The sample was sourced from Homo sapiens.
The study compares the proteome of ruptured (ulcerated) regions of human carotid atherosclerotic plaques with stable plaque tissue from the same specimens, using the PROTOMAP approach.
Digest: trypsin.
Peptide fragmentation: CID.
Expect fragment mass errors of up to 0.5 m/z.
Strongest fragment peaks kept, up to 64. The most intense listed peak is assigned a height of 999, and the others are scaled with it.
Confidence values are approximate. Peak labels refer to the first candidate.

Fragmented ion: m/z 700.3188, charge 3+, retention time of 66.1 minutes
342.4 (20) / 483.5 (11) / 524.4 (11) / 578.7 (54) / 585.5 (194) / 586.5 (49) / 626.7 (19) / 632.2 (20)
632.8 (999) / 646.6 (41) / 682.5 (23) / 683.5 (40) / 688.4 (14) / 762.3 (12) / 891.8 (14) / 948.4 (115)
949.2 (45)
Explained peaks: b16+++ or y5 (632.8), b16++ (948.4)
First choice: NSC[Carbamidomethyl]ISGNNFSWSLQWNGK (confidence 0.60); else other (confidence 0.40)
Measured neutral mass: 2097.935 Da